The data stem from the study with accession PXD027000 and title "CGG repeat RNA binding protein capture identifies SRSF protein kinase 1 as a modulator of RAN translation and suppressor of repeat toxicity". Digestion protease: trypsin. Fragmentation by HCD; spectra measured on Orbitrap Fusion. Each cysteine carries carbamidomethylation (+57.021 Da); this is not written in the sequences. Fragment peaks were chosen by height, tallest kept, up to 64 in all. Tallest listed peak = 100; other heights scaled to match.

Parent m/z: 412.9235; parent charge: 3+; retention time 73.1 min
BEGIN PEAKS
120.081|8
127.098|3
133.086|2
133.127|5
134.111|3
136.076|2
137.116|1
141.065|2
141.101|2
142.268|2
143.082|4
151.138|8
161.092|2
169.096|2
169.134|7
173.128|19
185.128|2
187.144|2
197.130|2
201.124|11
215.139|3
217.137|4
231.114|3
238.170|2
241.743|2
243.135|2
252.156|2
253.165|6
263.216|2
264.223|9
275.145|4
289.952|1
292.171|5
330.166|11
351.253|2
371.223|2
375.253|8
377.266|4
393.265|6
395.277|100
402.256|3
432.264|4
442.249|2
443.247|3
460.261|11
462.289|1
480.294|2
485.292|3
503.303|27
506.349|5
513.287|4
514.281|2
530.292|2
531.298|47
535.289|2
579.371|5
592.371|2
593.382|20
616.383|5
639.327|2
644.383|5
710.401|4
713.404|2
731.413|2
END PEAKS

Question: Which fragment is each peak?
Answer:
151.138: y1 +K(+4.03)
264.223: y2 +I
393.265: y3 +E
506.349: y4 +I
593.382: y5 +S
292.171: b2 +ER(+6.02)
460.261: b4 +PA
531.298: b5 +A
644.383: b6 +I
731.413: b7 +S
133.127: y1-H2O
134.111: y1-NH3
375.253: y3-H2O
275.145: b2-NH3
442.249: b4-H2O
513.287: b5-H2O
713.404: b7-H2O
432.264: a4
503.303: a5
616.383: a6
330.166: internal-SIE
402.256: internal-R(+6.02)PAA
443.247: internal-ISIE

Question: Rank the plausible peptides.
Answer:
  ER(+6.02)PAAISIEIK(+4.03) (secure)

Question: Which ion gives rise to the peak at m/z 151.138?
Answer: The signal at m/z 151.138 corresponds to y1, namely the last residue (K), charge 1+.